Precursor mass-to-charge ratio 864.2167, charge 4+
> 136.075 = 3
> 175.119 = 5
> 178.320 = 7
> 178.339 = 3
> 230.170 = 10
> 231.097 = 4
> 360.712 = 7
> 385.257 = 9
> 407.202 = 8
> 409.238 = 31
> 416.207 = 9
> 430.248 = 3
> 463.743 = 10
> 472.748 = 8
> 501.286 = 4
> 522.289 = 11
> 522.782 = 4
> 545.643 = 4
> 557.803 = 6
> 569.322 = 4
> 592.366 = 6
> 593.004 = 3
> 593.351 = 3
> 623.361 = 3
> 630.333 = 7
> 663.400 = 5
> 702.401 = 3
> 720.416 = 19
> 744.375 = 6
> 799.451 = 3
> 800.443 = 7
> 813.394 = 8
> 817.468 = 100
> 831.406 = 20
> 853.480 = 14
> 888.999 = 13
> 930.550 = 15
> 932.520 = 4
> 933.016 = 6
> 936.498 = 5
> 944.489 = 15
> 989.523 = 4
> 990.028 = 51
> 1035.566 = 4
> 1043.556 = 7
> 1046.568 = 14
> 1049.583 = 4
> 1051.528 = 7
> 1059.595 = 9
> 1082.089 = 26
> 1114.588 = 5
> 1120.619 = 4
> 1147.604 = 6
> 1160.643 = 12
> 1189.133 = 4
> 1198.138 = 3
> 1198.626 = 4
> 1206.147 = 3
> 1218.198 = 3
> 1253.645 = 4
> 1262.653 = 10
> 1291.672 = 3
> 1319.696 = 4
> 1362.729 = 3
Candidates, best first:
#1 [TMT6plex]-EAAENSLVAYK[TMT6plex]AASDIAMTELPPTHPIR (99%)
Mods: a TMT 6/10/11-plex tag on the N-terminus and a TMT 6/10/11-plex tag on K11; Formula: C147[13C]8H251N37[15N]2O47S; Calculated mass: 3452.8379 Da; Precursor mass error: -0.1 ppm; Explained intensity: 81%; Protein match: 14-3-3 protein epsilon (YWHAE, P62258); Stretches of unproven order: E1-A2, Y10-A12, T24-H25, P26-I27
Annotation: [(136.075, "imm(Y)"), (175.119, "y1"), (230.170, "whole tag"), (231.097, "internal-TE"), (360.712, "y6++"), (385.257, "y3"), (409.238, "y7++"), (430.248, "b2"), (501.286, "b3"), (592.366, "internal-AYK[TMT6plex]"), (623.361, "y5"), (630.333, "b4"), (663.400, "internal-AYK[TMT6plex]A"), (702.401, "y6-H2O"), (720.416, "y6"), (744.375, "b5"), (799.451, "y7-H2O"), (800.443, "y7-NH3"), (813.394, "b6-H2O"), (817.468, "y7"), (831.406, "b6"), (853.480, "b12++"), (888.999, "b13++"), (930.550, "y8"), (932.520, "b14++"), (933.016, "b14++ 13C"), (944.489, "b7"), (990.028, "b15++"), (1043.556, "b8"), (1046.568, "b16++"), (1059.595, "y9"), (1082.089, "b17++"), (1114.588, "b9"), (1147.604, "b18++"), (1160.643, "y10"), (1189.133, "b19-H2O++"), (1198.138, "b19++"), (1206.147, "y20++"), (1253.645, "b20-H2O++"), (1262.653, "b20++"), (1291.672, "y11"), (1362.729, "y12")]

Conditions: Source species: Homo sapiens. The sample: material: cultured cells. Proteolysis was carried out with trypsin. Spectra were acquired by HCD fragmentation; the instrument was Orbitrap Fusion Lumos.